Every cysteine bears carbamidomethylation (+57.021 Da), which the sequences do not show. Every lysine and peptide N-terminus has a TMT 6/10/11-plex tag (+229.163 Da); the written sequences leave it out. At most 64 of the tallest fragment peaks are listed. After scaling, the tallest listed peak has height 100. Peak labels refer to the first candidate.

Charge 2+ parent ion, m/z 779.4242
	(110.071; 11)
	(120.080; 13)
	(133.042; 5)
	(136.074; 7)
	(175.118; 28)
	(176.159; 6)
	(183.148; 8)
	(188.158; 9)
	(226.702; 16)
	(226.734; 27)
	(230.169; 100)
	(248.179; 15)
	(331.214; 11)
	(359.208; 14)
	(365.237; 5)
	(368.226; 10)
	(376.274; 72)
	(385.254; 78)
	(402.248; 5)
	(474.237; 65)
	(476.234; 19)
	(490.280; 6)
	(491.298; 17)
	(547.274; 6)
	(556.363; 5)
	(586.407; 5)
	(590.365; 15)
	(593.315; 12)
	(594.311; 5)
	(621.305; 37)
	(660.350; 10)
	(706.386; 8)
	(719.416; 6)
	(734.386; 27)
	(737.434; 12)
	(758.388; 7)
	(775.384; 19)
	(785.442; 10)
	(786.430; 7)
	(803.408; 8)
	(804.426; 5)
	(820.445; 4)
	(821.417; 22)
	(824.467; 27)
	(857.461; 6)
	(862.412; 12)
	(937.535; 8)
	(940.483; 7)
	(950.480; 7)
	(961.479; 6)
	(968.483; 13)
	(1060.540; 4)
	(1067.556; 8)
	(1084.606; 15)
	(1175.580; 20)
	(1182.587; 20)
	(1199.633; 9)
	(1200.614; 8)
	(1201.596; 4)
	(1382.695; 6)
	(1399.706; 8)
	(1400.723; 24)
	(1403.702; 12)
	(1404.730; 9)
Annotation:
376.274  y1 +K
491.298  y2 +D
590.365  y3 +V
737.434  y4 +F
824.467  y5 +S
937.535  y6 +I
1084.606  y7 +F
1199.633  y8 +D
359.208  b1 +E
474.237  b2 +D
621.305  b3 +F
734.386  b4 +I
821.417  b5 +S
968.483  b6 +F
1067.556  b7 +V
1182.587  b8 +D
719.416  y4-H2O
803.408  b5-H2O
950.480  b6-H2O
331.214  a1
593.315  a3
706.386  a4
940.483  a6
120.080  immonium F
230.169  tag ion
594.311  a3 M+1
First choice: EDFISFVDK - 90%
PTMs: only the fixed ones | Chemical formula: C67[13C]8H114N12[15N]2O21 | Calculated monoisotopic mass: 1556.8492 Da | Share of listed intensity explained: 55% | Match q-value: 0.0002 | Observed mass: 1556.834 Da | Order not shown by the fragments: none
Likely co-fragmented peptide: MDAIDSVVDPLR [z=2] - y1 175.118, y3 385.254, b2 476.234, b3 547.274, b4 660.350, b5 775.384, y7 785.442, b6 862.412, b7 961.479, b8 1060.540, b9 1175.580

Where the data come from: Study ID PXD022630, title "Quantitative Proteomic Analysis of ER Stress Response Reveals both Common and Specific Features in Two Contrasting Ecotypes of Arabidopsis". Taxon: Arabidopsis thaliana. Sample conditions: material: whole seedlings. Proteins were digested with trypsin. The spectra come from Q Exactive, and fragmentation was by HCD.